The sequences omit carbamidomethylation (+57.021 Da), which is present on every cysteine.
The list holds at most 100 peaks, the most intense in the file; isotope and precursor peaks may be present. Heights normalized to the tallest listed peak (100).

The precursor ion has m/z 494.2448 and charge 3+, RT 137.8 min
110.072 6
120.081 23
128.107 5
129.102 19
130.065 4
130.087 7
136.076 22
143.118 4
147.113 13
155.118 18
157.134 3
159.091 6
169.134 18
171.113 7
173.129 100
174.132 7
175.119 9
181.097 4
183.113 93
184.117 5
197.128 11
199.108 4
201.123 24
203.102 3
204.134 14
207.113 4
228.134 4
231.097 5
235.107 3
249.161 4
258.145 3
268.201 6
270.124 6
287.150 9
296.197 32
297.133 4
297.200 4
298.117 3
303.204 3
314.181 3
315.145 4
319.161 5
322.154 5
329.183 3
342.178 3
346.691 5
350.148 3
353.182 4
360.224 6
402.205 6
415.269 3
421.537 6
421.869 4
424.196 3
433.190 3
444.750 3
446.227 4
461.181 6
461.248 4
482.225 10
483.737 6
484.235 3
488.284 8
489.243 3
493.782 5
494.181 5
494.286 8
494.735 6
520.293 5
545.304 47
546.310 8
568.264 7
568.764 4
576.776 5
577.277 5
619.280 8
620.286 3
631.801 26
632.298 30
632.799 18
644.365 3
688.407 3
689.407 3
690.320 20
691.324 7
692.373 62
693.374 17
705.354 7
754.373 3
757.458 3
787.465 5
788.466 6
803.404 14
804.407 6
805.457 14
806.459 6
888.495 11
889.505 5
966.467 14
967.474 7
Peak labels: 147.11 y1; 319.16 y3; 482.23 y4; 619.28 y5; 690.32 y6; 803.40 y7; 402.21 y7++; 966.47 y8; 483.74 y8++; 576.78 y9++; 201.12 b2; 329.18 b3; 129.10 y1-H2O; 130.09 y1-NH3; 568.26 y9-NH3++; 631.80 y10-H2O++; 632.30 y10-NH3++; 183.11 b2-H2O; 173.13 a2; 228.13 VQ internal; 287.15 QW-CO internal; 315.15 QW internal; 322.15 WY-CO internal; 350.15 WY internal; 577.28 VQWY internal; 110.07 imm(H); 136.08 imm(Y); 159.09 imm(W); 174.13 a2 isotope; 184.12 b2-H2O isotope; 484.24 y8++ isotope; 568.76 y9-NH3++ isotope; 620.29 y5 isotope; 632.80 y10-NH3++ isotope; 691.32 y6 isotope; 804.41 y7 isotope; 967.47 y8 isotope
Best hit: TVQWYIAHYGDK
Match confidence: high, 90%
Competing matches: TVQWYIAHYDGK, very low, 10%
Mods: none
Molecular formula: C70H97N17O19
Theoretical neutral mass: 1479.7147 Da
Mass error: -1.4 ppm
Matched intensity: 51%
Cleavages seen: 9 of 11
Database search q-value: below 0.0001
Observed mass: 1479.713 Da
Order not fixed by the main ion series: T1-V2, G10-D11

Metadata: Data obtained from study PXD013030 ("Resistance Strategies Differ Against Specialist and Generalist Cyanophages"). The study examines how naturally resistant marine Synechococcus cyanobacteria resist infection by specialist and generalist cyanophages, and whether resistance acts outside the cell (blocking entry) or inside it (arrest during infection). Proteomics was run on cyanobacterial cultures infected with cyanophages, plus an uninfected culture. The sample: organism: Synechococcus; treatment: cyanophage infection. Digestion of the proteins employed trypsin. The instrument in this experiment was Q Exactive; ions were fragmented by HCD.